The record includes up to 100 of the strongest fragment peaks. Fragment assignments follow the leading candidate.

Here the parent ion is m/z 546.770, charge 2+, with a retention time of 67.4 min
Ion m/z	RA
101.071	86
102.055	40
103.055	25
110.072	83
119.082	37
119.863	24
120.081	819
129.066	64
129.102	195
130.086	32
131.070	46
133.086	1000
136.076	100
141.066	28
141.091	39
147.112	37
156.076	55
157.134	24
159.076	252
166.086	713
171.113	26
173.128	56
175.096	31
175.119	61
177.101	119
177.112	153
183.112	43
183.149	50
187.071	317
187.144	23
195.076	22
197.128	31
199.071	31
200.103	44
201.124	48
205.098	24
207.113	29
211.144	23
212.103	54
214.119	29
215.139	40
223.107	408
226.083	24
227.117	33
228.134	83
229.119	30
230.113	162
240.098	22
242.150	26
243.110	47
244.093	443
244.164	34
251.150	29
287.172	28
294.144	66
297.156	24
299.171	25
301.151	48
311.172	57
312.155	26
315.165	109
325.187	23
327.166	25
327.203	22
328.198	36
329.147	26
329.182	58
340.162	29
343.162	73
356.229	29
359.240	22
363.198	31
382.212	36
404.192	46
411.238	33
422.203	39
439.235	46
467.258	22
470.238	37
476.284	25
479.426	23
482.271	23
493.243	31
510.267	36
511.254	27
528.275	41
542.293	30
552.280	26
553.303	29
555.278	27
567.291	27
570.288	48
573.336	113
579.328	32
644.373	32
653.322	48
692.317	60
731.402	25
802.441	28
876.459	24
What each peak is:
- y(1) +F, 166.086
- y(2) +G, 223.107
- y(3) +A, 294.144
- y(4) +Q, 422.203
- b(2) +DA, 187.071
- b(3) +G, 244.093
- b(4) +V, 343.162
- b(7) +GGL, 570.288
- y(2)-H2O, 205.098
- y(4)-H2O, 404.192
- b(3)-H2O, 226.083
- b(7)-H2O, 552.280
- b(8)-H2O, 653.322
- a(2), 159.076
- a(4), 315.165
- a(7), 542.293
- int AG, 129.066
- int GL, 171.113
- int LT-CO, 187.144
- int LT-H2O, 197.128
- int QA, 200.103
- int TQ-H2O, 212.103
- int GVG, 214.119
- int LT, 215.139
- int AGV, 228.134
- int TQ, 230.113
- int TQA, 301.151
- int VGGL, 327.203
- int GGLT, 329.182
- immonium Q, 101.071
- immonium F, 120.081
ID: DAGVGGLTQAGF (high, 99%)
Modified residues: none
Matched intensity: 53%
Cleavages seen: 8 of 11
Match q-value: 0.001
Source protein: Transcription factor E2-alpha (TCF3, P15923)
Residues: 114-125
Species: Homo sapiens
Observed mass: 1091.525 Da
Peptide ends: one end was not made by the enzyme

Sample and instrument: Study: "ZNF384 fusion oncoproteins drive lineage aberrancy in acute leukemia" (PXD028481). Origin (species): Homo sapiens. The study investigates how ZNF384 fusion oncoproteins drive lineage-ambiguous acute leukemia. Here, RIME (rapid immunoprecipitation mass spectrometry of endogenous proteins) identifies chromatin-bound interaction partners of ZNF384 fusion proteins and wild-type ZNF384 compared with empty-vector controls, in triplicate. Digestion was done with trypsin. Fragmentation by HCD; spectra measured on Q Exactive.